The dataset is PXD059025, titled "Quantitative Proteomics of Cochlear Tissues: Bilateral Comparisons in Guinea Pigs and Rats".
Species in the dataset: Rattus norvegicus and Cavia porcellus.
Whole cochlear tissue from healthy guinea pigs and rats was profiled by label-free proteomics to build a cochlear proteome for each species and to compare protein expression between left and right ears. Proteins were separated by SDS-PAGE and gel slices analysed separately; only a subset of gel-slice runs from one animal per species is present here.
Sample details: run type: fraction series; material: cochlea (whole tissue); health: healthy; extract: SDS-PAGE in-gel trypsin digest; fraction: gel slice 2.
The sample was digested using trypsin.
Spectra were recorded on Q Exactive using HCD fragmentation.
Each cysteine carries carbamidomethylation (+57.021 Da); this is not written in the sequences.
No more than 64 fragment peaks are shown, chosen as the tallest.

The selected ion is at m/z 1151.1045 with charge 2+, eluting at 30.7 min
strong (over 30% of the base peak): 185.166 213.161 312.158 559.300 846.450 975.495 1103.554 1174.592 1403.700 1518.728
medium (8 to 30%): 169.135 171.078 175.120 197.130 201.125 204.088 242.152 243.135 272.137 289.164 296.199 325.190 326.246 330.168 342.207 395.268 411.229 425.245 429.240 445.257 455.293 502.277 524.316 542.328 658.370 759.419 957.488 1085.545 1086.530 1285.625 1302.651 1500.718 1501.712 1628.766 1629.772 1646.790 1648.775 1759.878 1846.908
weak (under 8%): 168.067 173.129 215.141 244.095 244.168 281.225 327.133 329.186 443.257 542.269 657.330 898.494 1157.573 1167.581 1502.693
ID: IVLESLQDTQAQESTVGGGVNR - firm
Mods: none | Elemental formula: C95H161N29O37 | Precursor error: +14.6 ppm | Cleavages seen: 19 of 21 | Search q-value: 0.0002 | Organism: Rattus norvegicus
Fragment ions:
y6 559.300
y9 846.450
y12 1174.592
b2 213.161
y14 1403.700
y15 1518.728
y11 1103.554
y10 975.495
a2 185.166
int(LES-H2O) 312.158
y7 658.370
y16 1646.790
y13 1302.651
int(LES) 330.168
y1 175.120
y8 759.419
int(LE) 243.135
y11-NH3 1086.530
y16-NH3 1629.772
y5 502.277
b3 326.246
y13-NH3 1285.625
y2 289.164
y18 1846.908
y15-NH3 1501.712
b5-H2O 524.316
int(SL) 201.125
y17 1759.878
int(VLE) 342.207
y2-NH3 272.137
y4 445.257
y10-H2O 957.488
b4 455.293
y11-H2O 1085.545
y16-H2O 1628.766
b5 542.328
int(LQ) 242.152
int(VLES) 429.240
y15-H2O 1500.718
int(LE-CO) 215.141
int(QD) 244.095
int(SL-CO) 173.129
b8 898.494
int(SLQ) 329.186
y12-NH3 1157.573
int(LESL) 443.257
y6-NH3 542.269